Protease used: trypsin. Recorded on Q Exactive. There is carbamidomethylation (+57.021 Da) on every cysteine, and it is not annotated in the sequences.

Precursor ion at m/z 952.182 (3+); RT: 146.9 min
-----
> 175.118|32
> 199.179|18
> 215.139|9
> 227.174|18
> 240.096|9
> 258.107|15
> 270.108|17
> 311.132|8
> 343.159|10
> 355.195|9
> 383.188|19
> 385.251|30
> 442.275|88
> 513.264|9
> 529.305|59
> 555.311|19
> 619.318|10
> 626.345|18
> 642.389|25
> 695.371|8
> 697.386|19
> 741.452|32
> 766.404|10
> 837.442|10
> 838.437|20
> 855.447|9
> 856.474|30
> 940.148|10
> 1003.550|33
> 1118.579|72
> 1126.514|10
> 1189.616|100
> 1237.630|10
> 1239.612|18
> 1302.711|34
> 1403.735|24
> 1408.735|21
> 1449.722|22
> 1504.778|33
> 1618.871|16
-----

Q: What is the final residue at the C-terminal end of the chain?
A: It is arginine (R).

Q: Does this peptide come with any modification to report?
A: The answer is no.

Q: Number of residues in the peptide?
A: Residues: 28.

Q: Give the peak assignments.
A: 175.12 is y1 +R, 385.25 is y3 +PI, 442.28 is y4 +G, 529.31 is y5 +S, 642.39 is y6 +L, 741.45 is y7 +V, 856.47 is y8 +D, 1003.55 is y9 +F, 1118.58 is y10 +D, 1189.62 is y11 +A, 1302.71 is y12 +L, 1403.74 is y13 +T, 1504.78 is y14 +T, 227.17 is b2 +II, 555.31 is b5 +EQA, 626.35 is b6 +A, 697.39 is b7 +A, 855.45 is b9 +SA, 1237.63 is b13, 766.40 is b8-H2O, 837.44 is b9-H2O, 838.44 is b9-NH3, 199.18 is a2, 215.14 is internal IT, 240.10 is internal EQ-H2O, 258.11 is internal EQ, 270.11 is internal PDG, 355.20 is internal LSGP, 383.19 is internal PDGI

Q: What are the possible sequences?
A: IIEQAAASAPDGIITTLADFDVLSGPIR
Certainty: 99%
Not ruled out: n/a

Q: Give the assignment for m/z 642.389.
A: The signal at m/z 642.389 corresponds to y6, namely the last 6 residues (LSGPIR), charge 1+.

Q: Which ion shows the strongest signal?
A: m/z 1189.616 is y11: the last 11 residues (ADFDVLSGPIR), charge 1+.